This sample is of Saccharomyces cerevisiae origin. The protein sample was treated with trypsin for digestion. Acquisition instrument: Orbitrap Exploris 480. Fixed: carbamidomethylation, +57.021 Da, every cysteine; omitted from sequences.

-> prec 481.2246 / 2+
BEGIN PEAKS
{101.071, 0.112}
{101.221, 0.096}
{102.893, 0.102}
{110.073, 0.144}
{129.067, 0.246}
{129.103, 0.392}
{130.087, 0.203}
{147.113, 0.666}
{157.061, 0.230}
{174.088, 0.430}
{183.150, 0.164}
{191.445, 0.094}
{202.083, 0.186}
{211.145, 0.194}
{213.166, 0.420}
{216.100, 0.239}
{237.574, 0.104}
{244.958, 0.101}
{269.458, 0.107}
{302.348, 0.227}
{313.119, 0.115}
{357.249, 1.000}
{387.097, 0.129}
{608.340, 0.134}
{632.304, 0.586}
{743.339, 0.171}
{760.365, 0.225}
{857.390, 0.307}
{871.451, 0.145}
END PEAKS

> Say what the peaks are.
y1 +K 147.113, y3 +PI 357.249, y5 +CD 632.304, y6 +Q 760.365, b2 +NS 202.083, y1-18 129.103, y1-17 130.087, y6-17 743.339, b3-17 313.119, a2 174.088, int PI-28 183.150, int PI 211.145, int SQ 216.100, immonium Q 101.071

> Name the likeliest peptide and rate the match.
NSQCDPIK
Confidence in the match: 0.98

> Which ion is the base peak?
The peak at m/z 357.249 is assigned to y3, which represents the last 3 residues (PIK), charge 1+.

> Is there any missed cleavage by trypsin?
No.

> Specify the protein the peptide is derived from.
Protein FMP25, mitochondrial (FMP25, Q08023), residues 480 to 487.

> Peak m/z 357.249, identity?
The ion y3 gives the peak at m/z 357.249; it corresponds to the last 3 residues (PIK), charge 1+.